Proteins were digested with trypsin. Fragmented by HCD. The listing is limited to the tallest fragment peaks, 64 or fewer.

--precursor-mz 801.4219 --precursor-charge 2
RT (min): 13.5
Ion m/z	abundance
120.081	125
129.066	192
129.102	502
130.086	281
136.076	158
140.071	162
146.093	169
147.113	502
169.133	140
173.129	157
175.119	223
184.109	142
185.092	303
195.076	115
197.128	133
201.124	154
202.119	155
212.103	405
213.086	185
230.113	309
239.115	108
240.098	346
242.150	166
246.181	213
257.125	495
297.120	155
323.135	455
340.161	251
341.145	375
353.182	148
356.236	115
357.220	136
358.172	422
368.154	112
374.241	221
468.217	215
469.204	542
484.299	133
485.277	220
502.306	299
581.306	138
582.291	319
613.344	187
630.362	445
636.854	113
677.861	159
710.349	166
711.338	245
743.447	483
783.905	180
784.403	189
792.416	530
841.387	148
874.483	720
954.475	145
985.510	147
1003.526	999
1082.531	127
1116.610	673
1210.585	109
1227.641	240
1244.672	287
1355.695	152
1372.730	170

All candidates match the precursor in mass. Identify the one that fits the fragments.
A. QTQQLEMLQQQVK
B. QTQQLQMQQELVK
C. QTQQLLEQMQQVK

A, peptide QTQQLEMLQQQVK.

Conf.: firm, 99%
Annotation: 1003.526 y8, 874.483 y7, 1116.610 y9, 469.204 b4-NH3, 792.416 p-H2O^2, 129.102 y1-H2O, 147.113 y1, 257.125 internal QQ, 743.447 y6, 630.362 y5, 358.172 b3, 212.103 b2-H2O, 341.145 b3-NH3, 582.291 b5-NH3, 230.113 b2, 502.306 y4, 1244.672 y10, 130.086 y1-NH3, 340.161 b3-H2O, 711.338 b6-NH3, 1227.641 y10-NH3, 374.241 y3, 485.277 y4-NH3, 468.217 b4-H2O, 246.181 y2, 213.086 b2-NH3, 1372.730 y11, 710.349 b6-H2O, 242.150 internal QL, 677.861 y11-H2O^2, 202.119 a2, 1355.695 y11-NH3, 841.387 b7-H2O, 985.510 y8-H2O, 954.475 b8-H2O, 581.306 b5-H2O, 1082.531 b9-H2O, 1210.585 b10-H2O